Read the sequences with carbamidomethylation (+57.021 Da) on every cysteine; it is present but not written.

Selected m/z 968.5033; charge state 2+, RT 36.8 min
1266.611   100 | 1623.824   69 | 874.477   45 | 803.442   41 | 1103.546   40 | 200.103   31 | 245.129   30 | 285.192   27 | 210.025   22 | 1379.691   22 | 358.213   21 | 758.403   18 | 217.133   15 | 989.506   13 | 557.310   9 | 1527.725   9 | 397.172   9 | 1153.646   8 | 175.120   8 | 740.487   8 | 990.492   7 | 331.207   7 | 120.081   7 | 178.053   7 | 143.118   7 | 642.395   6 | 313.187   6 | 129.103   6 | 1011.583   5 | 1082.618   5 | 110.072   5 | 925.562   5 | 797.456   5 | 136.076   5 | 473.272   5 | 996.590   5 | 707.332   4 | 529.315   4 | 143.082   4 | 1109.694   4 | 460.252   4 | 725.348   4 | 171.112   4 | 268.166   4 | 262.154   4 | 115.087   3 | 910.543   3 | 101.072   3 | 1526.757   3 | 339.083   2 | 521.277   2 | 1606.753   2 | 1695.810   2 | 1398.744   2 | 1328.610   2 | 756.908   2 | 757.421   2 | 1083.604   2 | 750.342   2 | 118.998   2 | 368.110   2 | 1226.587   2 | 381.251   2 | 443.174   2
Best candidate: AAGLPFIYNDAPFVEGVR
Match confidence: very strong
Modified residues: none | Chemical formula: C91H134N22O25 | Precursor error: +1.5 ppm | Intensity explained: 74% | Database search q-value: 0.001 | Protein: CBS domain containing protein (ACA1_267340, L8H2L9) | Protein positions: 100-117 | Neutral mass: 1934.992 Da
Identified fragments: 1266.611: y11; 1623.824: y14; 874.477: y8; 803.442: y7; 1103.546: y10; 200.103: b3; 245.129: int PF; 285.192: a4; 1379.691: y12; 358.213: int LPF; 217.133: int PF-CO; 989.506: y9; 557.310: b6; 175.120: y1; 331.207: y3; 120.081: imm. F; 143.118: int GL-CO; 313.187: b4; 136.076: imm. Y; 529.315: a6; 143.082: b2; 460.252: y4; 171.112: int GL; 268.166: int GLP; 115.087: a2; 1526.757: y13; 521.277: int PFIY; 750.342: int PFIYND

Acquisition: Sample species: Acanthamoeba castellanii str. Neff. Conditions of this sample: strain: Neff; material: purified mature cyst walls. The sample was digested using trypsin.